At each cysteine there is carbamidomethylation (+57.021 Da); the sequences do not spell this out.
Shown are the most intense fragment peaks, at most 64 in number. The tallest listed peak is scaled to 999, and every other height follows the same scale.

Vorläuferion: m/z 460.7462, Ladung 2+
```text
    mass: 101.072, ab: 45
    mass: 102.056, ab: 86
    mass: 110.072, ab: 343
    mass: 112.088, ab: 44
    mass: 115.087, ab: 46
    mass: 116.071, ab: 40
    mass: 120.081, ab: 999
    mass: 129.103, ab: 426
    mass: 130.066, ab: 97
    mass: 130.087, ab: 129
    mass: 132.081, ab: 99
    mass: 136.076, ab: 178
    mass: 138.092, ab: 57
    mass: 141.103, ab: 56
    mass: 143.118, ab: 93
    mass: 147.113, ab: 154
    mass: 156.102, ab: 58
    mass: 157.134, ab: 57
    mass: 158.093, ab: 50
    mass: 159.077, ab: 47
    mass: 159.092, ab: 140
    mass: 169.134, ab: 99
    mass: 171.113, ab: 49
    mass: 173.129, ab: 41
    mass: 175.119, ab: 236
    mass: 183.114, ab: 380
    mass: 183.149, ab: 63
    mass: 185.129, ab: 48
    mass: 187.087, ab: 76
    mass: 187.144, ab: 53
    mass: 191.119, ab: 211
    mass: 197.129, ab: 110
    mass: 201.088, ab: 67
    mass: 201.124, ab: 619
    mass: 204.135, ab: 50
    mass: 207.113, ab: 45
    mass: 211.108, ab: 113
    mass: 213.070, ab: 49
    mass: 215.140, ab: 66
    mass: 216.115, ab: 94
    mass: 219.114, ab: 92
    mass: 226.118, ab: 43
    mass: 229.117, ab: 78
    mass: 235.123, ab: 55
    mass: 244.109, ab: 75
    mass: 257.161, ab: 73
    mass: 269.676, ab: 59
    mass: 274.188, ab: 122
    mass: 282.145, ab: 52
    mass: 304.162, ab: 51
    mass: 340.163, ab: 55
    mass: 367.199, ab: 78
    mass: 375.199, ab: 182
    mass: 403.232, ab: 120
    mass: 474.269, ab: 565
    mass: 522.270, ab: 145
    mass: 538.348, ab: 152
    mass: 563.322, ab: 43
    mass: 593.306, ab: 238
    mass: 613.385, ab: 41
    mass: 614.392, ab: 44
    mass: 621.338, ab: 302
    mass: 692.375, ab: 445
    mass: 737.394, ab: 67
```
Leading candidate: EVAFAERV (99%)
PTMs: none; Elemental formula: C41H65N11O13; Theoretical neutral mass: 919.4763 Da; Error: +1.6 ppm; Share of listed intensity explained: 46%; Organism: Neurospora crassa; Order not fixed by the main ion series: E1-V2, R7-V8
Fragment matches:
| m/z | ion |
|---|---|
| 120.081 | Imm-F |
| 201.124 | a2 |
| 474.269 | y4 |
| 692.375 | y6 |
| 621.338 | y5 |
| 191.119 | int. AF-CO |
| 274.188 | y2 |
| 403.232 | y3 |
| 211.108 | b2-H2O |
| 143.118 | int. VA-CO |
| 219.114 | int. AF |
| 102.056 | a1 |
| 229.117 | b2 |
| 257.161 | y2-NH3 |
| 201.088 | int. AE |
| 282.145 | b3-H2O |
| 171.113 | int. VA |
| 112.088 | Imm-R-NH3 |

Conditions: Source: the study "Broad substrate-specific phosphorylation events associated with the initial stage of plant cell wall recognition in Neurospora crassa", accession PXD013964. The sample was obtained from Neurospora crassa. Sample conditions: strain: FGSC 2489; genotype: wild type; medium: Vogel's salts, pre-grown on 2% sucrose; treatment: cellobiose; dose: 0.5%; time: 2 minute. Enzymatic digestion was performed using trypsin. The peptides were measured on Q Exactive.